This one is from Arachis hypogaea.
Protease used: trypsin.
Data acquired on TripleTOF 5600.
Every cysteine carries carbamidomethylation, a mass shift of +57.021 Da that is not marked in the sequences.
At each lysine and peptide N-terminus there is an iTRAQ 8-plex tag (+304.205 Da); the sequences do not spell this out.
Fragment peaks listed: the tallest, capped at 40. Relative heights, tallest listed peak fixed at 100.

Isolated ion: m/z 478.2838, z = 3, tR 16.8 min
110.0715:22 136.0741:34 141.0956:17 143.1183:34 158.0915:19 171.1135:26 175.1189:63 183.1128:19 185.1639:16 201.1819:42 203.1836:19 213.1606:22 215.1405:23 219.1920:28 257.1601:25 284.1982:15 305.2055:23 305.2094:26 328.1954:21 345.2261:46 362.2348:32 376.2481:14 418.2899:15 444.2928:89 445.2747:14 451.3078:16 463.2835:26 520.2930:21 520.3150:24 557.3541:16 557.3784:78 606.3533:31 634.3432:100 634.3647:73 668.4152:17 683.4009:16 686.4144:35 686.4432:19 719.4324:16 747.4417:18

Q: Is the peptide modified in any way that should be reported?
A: None to report.

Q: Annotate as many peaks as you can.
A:
mz,ion
175.1189,y1
345.2261,y3
444.2928,y4
557.3784,y5
686.4144,y6
362.2348,b1
463.2835,b2
520.2930,b3
634.3432,b4
747.4417,b5
158.0915,y1-17
257.1601,y2-17
328.1954,y3-17
668.4152,y6-18
445.2747,b2-18
606.3533,a4
719.4324,a5
143.1183,int. VA-28
171.1135,int. VA
185.1639,int. LV-28
213.1606,int. LV
284.1982,int. LVA

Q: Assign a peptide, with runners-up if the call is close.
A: GTGNLELVAVR
Reliability: firm